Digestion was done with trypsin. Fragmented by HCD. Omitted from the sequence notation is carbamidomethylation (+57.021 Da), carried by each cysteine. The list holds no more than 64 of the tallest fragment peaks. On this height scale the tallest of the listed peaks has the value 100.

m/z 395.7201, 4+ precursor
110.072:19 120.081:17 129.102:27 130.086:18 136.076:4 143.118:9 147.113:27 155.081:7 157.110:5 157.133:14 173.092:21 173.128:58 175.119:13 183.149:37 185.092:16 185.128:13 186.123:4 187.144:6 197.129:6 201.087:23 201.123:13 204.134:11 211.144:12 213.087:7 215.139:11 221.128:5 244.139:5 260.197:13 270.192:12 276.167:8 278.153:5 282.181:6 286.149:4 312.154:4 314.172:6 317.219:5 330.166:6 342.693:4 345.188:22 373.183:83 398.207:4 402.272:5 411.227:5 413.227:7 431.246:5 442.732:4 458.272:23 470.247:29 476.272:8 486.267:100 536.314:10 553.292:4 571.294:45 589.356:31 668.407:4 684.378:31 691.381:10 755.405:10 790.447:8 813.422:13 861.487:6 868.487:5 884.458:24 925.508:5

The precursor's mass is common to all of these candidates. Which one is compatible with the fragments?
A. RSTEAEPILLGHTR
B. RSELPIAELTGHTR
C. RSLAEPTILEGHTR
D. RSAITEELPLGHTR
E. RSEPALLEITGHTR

B: RSELPIAELTGHTR. Matched ions (b and y): 8 for A, 14 for B, 7 for C, 5 for D and 11 for E.

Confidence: firm
Fragment annotation:
110.072 imm. H
157.110 y1-H2O
157.133 internal IA-CO
173.092 internal AE-CO
175.119 y1
183.149 internal LP-CO
185.128 internal IA
187.144 internal LT-CO
197.129 internal LT-H2O
201.087 internal AE
211.144 internal LP
215.139 internal LT
244.139 b2
276.167 y2
282.181 internal PIA
286.149 y5^2
312.154 internal SEL-H2O
314.172 internal IAE
330.166 internal SEL
342.693 y6^2
345.188 a3
373.183 b3
398.207 y7-H2O^2
411.227 internal PIAE
413.227 y3
442.732 y8^2
458.272 a4
470.247 y4
486.267 b4
571.294 y5
684.378 y6
813.422 y7
884.458 y8